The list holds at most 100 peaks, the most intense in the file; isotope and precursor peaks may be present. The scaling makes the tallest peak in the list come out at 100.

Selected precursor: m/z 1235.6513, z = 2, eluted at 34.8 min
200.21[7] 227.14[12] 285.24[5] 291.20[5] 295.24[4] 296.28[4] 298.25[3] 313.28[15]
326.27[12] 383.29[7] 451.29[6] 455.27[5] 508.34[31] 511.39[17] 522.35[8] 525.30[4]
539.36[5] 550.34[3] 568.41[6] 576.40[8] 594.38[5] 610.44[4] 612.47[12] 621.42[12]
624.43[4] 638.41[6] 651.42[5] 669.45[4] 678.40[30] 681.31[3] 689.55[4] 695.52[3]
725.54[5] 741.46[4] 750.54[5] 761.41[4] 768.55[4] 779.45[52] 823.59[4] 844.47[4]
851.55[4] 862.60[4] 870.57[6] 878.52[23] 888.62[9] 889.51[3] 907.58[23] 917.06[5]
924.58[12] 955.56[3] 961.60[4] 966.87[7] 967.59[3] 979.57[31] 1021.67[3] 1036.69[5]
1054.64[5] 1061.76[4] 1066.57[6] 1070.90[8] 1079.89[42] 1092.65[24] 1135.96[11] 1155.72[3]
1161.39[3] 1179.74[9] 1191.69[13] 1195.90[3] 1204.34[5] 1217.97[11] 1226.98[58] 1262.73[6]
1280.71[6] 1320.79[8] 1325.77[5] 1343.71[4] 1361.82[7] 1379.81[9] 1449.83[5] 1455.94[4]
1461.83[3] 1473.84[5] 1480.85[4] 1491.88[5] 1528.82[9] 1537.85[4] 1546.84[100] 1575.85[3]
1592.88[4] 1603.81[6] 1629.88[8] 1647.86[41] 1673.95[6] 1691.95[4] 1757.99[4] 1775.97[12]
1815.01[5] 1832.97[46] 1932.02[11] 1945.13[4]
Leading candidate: QALPEVGKTPEEVLTVTGIGC[+57.0215]SGK - confident
Mods: carbamidomethylation on C21
Mass error: +3.9 ppm
Share of listed intensity explained: 74%
Bond coverage: 18 of 23
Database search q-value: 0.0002
Order not shown by the fragments: Q1-A2, P4-E5, G18-I19, S22-K24
Ion assignments: 200.21 (b2); 285.24 (a3); 291.20 (y3); 295.24 (b3-H2O); 313.28 (b3); 451.29 (y4); 508.34 (y5); 511.39 (a5); 522.35 (b5-NH3); 539.36 (b5); 610.44 (a6); 621.42 (y6 or b6-NH3); 638.41 (b6); 678.40 (y7); 695.52 (b7); 725.54 (y14(2+)); 761.41 (y8-H2O); 779.45 (y8); 823.59 (b8); 878.52 (y9); 888.62 (y17(2+)); 907.58 (b9-NH3); 924.58 (b9); 961.60 (y10-H2O); 979.57 (y10); 1021.67 (b10); 1070.90 (y21-H2O(2+)); 1079.89 (y21(2+)); 1092.65 (y11); 1191.69 (y12); 1226.98 (precursor-H2O(2+)); 1262.73 (b12-NH3); 1320.79 (y13); 1361.82 (b13-NH3); 1449.83 (y14); 1473.84 (b14-H2O); 1491.88 (b14); 1528.82 (y15-H2O); 1546.84 (y15); 1575.85 (b15-NH3); 1592.88 (b15); 1629.88 (y16-H2O); 1647.86 (y16); 1673.95 (b16-H2O); 1691.95 (b16); 1757.99 (y17-H2O); 1775.97 (y17); 1815.01 (y18-H2O); 1832.97 (y18); 1932.02 (y19); 1945.13 (b19-H2O)

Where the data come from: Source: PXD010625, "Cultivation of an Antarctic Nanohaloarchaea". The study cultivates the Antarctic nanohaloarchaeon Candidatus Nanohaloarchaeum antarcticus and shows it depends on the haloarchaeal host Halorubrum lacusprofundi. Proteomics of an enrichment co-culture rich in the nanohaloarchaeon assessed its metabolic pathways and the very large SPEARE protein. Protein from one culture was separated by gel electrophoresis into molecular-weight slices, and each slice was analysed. Conditions of this sample: run type: fraction series; organism: Candidatus Nanohaloarchaeum antarcticus with Halorubrum lacusprofundi (enrichment co-culture); material: cells (whole cell protein extract); extract: SDS-PAGE gel slice, in-gel trypsin digest; fraction: gel slice below 52 kDa. Proteins were proteolysed with trypsin. Run on Orbitrap Fusion Lumos. Fragment tolerance: 0.5 m/z.